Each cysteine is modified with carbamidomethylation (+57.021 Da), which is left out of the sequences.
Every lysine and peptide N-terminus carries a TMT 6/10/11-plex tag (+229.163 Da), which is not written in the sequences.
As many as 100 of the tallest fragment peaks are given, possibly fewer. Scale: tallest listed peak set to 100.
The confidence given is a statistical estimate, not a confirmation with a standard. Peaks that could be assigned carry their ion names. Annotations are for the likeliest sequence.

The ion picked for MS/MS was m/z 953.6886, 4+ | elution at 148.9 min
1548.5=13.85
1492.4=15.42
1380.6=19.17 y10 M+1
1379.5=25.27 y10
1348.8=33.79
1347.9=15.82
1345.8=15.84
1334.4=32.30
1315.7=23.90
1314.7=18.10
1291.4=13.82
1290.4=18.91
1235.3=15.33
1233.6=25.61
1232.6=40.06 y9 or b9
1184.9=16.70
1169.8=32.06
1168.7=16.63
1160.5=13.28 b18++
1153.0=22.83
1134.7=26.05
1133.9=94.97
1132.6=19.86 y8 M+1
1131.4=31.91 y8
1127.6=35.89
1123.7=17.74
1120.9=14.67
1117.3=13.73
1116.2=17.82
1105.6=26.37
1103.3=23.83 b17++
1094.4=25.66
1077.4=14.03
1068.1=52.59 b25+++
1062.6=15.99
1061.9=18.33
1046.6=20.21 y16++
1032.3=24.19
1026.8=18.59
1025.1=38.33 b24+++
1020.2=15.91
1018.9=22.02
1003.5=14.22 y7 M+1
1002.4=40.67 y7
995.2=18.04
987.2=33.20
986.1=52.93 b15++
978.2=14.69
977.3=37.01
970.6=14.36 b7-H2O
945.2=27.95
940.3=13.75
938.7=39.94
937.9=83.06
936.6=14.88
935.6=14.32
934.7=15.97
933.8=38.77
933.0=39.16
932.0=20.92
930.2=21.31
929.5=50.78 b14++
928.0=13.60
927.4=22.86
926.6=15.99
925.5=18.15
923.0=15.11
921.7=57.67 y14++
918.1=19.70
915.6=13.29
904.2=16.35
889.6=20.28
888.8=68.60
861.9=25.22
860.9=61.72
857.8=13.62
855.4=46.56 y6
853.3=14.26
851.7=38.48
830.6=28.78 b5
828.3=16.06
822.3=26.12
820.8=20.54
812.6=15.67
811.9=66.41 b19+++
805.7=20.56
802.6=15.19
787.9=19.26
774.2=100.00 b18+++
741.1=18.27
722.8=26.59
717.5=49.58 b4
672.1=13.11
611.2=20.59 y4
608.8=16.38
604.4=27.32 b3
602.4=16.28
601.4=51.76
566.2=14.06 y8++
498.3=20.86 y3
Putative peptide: VQFILGTEDDDEEHIPHDLFTEM[Oxidation]DELCYR
P(correct): 0.99
PTMs: oxidation on M23 | Calculated monoisotopic mass: 3810.7232 Da | Precursor mass error: +0.5 ppm | Intensity explained: 33% | Bonds covered: 15 of 28 | Protein match: Sodium bicarbonate cotransporter 3 (SLC4A7, Q9Y6M7) | Protein positions: 94-122 | Species: Homo sapiens | Residues the ladder does not order: V1-F3, G6-E13, P16-H17, F20-T21, C27-R29

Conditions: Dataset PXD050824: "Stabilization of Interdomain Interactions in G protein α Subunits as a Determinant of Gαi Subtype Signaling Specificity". Organism: Homo sapiens. Cleaved with trypsin. Fragmentation was carried out by CID, with Orbitrap Fusion as the instrument. Expect fragment mass errors of up to 0.5 m/z.